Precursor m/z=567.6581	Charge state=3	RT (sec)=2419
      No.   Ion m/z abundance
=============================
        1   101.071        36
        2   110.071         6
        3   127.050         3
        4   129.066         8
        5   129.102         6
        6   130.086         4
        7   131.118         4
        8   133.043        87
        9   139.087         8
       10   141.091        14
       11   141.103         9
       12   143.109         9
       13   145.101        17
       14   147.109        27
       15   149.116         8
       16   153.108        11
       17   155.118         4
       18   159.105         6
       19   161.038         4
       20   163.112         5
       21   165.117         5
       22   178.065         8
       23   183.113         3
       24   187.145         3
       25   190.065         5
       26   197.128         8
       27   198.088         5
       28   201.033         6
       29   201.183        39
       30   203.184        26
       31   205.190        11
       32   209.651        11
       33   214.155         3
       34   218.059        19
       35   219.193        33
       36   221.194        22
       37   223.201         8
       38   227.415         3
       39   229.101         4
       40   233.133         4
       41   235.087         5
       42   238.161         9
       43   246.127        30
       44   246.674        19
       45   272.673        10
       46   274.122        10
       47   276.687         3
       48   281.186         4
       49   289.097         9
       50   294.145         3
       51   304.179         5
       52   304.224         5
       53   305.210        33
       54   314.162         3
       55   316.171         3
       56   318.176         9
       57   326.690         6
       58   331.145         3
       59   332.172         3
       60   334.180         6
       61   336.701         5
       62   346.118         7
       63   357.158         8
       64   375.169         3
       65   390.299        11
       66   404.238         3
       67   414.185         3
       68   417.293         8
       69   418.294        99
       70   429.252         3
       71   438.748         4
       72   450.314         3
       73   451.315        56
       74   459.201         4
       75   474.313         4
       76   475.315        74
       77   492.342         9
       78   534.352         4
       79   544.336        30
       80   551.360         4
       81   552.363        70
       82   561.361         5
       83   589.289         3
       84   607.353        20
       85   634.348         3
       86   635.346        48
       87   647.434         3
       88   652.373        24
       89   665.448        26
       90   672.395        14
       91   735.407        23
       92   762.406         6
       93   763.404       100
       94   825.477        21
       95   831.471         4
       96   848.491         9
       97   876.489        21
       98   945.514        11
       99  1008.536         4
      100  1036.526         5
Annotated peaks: 451.315 -> y1 +K(+304.21) | 552.363 -> y2 +T | 276.687 -> y2++ | 665.448 -> y3 +L | 825.477 -> y4 +C(+57.02) | 418.294 -> b1 +(+304.21)-L | 475.315 -> b2 +G | 635.346 -> b3 +C(+57.02) | 763.404 -> b4 +Q | 876.489 -> b5 +I | 1036.526 -> b6 +C(+57.02) | 534.352 -> y2-H2O | 647.434 -> y3-H2O | 404.238 -> y4-H2O++ | 390.299 -> a1 | 607.353 -> a3 | 735.407 -> a4 | 848.491 -> a5 | 346.118 -> internal GC(+57.02)Q | 357.158 -> internal C(+57.02)LT-H2O | 375.169 -> internal C(+57.02)LT | 459.201 -> internal GC(+57.02)QI | 101.071 -> immonium Q | 133.043 -> immonium C(cam) | 305.210 -> cleaved tag
First choice: (+304.21)-LGC(+57.02)QIC(+57.02)LTK(+304.21) 99%
Modified residues: an iTRAQ 8-plex tag on the N-terminus, carbamidomethylation on C3, carbamidomethylation on C6 and an iTRAQ 8-plex tag on K9
Chemical formula: C59[13C]14H129N19[15N]2O20S2
Monoisotopic mass: 1699.9575 Da
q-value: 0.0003
Measured neutral mass: 1699.952 Da

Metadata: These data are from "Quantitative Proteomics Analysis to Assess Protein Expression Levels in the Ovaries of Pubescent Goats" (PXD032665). The biological material was derived from Capra hircus. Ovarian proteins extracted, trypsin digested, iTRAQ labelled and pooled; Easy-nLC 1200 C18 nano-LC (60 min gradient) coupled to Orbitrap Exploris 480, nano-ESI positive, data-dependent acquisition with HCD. Sample details: strain: Anhui white goat; material: ovary; itraq mix: prepubertal and pubertal ovaries. Proteins were proteolysed with trypsin.